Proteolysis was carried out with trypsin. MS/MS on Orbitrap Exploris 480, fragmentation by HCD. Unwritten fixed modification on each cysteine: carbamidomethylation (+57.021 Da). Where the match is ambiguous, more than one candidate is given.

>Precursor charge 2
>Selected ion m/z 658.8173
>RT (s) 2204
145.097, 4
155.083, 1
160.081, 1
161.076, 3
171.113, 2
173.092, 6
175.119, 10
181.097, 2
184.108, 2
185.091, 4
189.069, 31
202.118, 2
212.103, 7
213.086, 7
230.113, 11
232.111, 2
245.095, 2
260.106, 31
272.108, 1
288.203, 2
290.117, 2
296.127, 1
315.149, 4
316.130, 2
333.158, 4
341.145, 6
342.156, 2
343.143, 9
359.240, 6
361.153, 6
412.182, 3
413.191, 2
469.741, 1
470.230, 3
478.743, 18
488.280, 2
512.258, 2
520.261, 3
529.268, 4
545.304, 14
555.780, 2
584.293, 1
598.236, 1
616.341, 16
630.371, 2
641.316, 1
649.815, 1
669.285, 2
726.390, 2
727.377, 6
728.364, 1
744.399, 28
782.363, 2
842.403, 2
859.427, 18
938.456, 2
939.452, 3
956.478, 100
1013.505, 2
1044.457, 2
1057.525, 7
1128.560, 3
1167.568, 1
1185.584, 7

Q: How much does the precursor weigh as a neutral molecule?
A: Neutral mass: 1315.620 Da; formula: (m/z − 1.00728) × 2.

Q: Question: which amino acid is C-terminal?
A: It is arginine (R).

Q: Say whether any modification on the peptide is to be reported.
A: Nope.

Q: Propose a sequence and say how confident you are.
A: MGATPDQAGEAIR (0.99)

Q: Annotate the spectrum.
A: {"175.119": "y1", "288.203": "y2", "359.240": "y3", "488.280": "y4", "545.304": "y5", "616.341": "y6", "744.399": "y7", "859.427": "y8", "956.478": "y9", "478.743": "y9++", "1057.525": "y10", "529.268": "y10++", "1128.560": "y11", "1185.584": "y12", "189.069": "b2", "260.106": "b3", "361.153": "b4", "726.390": "y7-H2O", "727.377": "y7-NH3", "842.403": "y8-NH3", "939.452": "y9-NH3", "469.741": "y9-H2O++", "470.230": "y9-NH3++", "520.261": "y10-H2O++", "555.780": "y11-H2O++", "1167.568": "y12-H2O", "584.293": "y12-H2O++", "343.143": "b4-H2O", "161.076": "a2", "232.111": "a3", "333.158": "a4", "649.815": "precursor-H2O++", "145.097": "internal AT-CO", "173.092": "internal AT", "185.091": "internal PD-CO", "212.103": "internal GAT-H2O", "213.086": "internal PD", "230.113": "internal GAT", "341.145": "internal PDQ", "412.182": "internal PDQA"}

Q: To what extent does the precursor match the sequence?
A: That is an error of +0.8 ppm, since the calculated m/z is 658.8168.

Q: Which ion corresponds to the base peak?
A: At m/z 956.478 the ion is y9, which denotes the last 9 residues (PDQAGEAIR), charge 1+.

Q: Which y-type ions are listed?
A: y1, y2, y3, y4, y5, y6, y7, y8, y9, y10, y11 and y12.

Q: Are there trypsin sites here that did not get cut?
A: None were missed.